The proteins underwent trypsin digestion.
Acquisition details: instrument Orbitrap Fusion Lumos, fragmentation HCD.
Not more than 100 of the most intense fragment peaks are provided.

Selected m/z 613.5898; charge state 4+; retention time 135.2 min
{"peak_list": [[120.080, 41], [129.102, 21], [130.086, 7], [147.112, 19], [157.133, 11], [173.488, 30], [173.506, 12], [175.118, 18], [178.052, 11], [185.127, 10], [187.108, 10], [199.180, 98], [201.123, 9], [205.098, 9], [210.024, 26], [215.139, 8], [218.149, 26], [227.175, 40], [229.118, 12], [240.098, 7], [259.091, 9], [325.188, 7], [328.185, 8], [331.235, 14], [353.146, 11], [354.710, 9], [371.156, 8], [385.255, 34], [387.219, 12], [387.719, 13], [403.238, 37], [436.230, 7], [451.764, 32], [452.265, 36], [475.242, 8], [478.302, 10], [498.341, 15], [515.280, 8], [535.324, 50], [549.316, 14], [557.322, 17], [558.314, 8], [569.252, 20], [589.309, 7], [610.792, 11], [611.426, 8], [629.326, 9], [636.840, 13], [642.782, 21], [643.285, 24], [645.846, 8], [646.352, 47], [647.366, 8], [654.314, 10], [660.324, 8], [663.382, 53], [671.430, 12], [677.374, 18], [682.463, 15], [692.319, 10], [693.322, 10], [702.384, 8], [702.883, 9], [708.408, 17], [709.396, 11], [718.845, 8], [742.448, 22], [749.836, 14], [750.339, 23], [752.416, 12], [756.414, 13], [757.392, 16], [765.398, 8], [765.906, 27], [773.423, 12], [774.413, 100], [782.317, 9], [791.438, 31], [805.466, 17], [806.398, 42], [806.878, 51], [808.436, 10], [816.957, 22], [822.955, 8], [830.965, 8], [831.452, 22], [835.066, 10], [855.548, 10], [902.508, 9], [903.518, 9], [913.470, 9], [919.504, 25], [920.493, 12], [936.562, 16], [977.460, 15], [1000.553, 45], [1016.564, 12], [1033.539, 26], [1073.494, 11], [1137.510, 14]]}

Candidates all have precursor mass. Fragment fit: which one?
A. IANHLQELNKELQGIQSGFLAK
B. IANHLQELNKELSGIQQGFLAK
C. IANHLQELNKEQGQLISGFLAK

B, namely IANHLQELNKELSGIQQGFLAK.

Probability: 99%
Ion assignments:
  147.112 y1
  218.149 y2
  331.235 y3
  478.302 y4
  535.324 y5
  663.382 y6
  791.438 y7
  756.414 y20³⁺
  185.127 b2
  436.230 b4
  549.316 b5
  677.374 b6
  919.504 b8
  1033.539 b9
  645.846 b11²⁺
  702.384 b12²⁺
  774.413 b14²⁺
  830.965 b15²⁺
  129.102 y1-H2O
  130.086 y1-NH3
  201.123 y2-NH3
  646.352 y6-NH3
  636.840 b11-H2O²⁺
  765.398 b14-H2O²⁺
  765.906 b14-NH3²⁺
  157.133 a2
  120.080 F immonium
  702.883 b12²⁺ iso1